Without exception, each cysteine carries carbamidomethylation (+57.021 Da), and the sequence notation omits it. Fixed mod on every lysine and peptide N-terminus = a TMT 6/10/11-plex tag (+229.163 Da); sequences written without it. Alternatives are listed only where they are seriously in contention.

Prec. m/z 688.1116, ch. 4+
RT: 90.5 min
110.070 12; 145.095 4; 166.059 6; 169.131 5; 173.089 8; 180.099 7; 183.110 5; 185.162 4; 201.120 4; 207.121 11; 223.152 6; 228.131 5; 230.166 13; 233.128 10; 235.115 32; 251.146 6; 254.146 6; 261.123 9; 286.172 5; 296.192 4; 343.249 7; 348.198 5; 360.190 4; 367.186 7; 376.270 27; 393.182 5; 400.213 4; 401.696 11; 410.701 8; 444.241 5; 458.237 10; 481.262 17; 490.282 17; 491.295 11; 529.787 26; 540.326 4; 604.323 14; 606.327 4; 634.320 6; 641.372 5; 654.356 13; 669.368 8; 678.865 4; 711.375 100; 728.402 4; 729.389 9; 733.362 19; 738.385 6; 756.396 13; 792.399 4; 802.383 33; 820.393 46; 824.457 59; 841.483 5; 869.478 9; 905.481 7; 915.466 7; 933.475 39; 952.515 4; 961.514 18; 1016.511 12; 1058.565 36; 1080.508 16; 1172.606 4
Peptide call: LM(ox)NESLM(ox)LVTALNPHIGYDK (99%)
Bonds covered: 17 of 19
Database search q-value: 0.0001
Order taken from the database: L8-V9, A11-L12
Fragment annotation: 110.070 [immonium H] | 145.095 [internal TA-CO] | 173.089 [internal TA] | 183.110 [internal SL-H2O] | 201.120 [internal SL] | 207.121 [internal PH-CO] | 223.152 [internal HI-CO] | 228.131 [internal LN] | 230.166 [tag ion] | 233.128 [internal LM(ox)-CO] | 235.115 [internal PH] | 251.146 [internal HI] | 261.123 [internal LM(ox)] | 286.172 [internal TAL] | 343.249 [b(1)] | 348.198 [internal PHI] | 360.190 [internal M(ox)LV] | 376.270 [y(1)] | 400.213 [internal TALN] | 481.262 [y(6)^2+] | 490.282 [b(2)] | 491.295 [y(2)] | 529.787 [y(7)^2+] | 540.326 [b(3)-CH4SO] | 604.323 [b(3)] | 606.327 [y(14)^3+] | 654.356 [y(3)] | 669.368 [b(4)-CH4SO] | 678.865 [y(10)^2+] | 711.375 [y(4)] | 729.389 [y(11)^2+] | 733.362 [b(4)] | 756.396 [b(5)-CH4SO] | 792.399 [a(5)] | 802.383 [b(5)-H2O] | 820.393 [b(5)] | 824.457 [y(5)] | 869.478 [b(6)-CH4SO] | 905.481 [a(6)] | 915.466 [b(6)-H2O] | 933.475 [b(6)] | 961.514 [y(6)] | 1016.511 [b(7)-CH4SO] | 1058.565 [y(7)] | 1080.508 [b(7)] | 1172.606 [y(8)]

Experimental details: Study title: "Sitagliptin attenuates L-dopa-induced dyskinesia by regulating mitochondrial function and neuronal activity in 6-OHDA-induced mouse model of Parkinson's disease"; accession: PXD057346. The material is from Mus musculus. Enzymatic digestion was performed using trypsin. Instrument: Orbitrap Exploris 240, HCD.